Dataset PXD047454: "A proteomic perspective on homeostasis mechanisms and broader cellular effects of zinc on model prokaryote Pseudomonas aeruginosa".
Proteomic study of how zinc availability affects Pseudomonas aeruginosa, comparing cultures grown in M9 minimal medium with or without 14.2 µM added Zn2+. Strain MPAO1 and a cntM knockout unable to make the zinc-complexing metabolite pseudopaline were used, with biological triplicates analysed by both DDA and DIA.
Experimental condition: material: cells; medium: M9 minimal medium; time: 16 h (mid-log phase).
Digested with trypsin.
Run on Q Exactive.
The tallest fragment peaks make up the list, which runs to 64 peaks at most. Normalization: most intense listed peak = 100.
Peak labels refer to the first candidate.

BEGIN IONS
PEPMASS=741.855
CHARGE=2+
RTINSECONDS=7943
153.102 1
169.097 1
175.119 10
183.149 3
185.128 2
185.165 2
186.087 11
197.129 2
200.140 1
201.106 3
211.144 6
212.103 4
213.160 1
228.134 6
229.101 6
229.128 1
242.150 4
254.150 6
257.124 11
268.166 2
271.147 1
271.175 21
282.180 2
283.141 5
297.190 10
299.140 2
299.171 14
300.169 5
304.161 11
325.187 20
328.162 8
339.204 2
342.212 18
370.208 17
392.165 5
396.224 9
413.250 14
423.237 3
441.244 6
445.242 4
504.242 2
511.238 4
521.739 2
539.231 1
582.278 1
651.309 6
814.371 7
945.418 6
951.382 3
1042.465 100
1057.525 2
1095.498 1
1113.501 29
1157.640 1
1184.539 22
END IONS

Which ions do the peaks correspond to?
mz,ion
175.119,y1 +R
304.161,y2 +E
504.242,y4 +AE
651.309,y5 +F
814.371,y6 +Y
945.418,y7 +M
1042.465,y8 +P
521.739,y8(2+)
1113.501,y9 +A
1184.539,y10 +A
186.087,b3 +AGG
299.171,b4 +L
370.208,b5 +A
441.244,b6 +A
1095.498,y9-H2O
423.237,b6-H2O
271.175,a4
342.212,a5
413.250,a6
169.097,AP internal
185.128,LA internal
201.106,PM-CO internal
228.134,GGL internal
229.101,PM internal
242.150,GLA internal
392.165,PMY internal
539.231,PMYF internal

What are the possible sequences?
AGGLAAPMYFAEER
Probability: 99%
Also possible: n/a

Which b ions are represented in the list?
b3, b4, b5 and b6.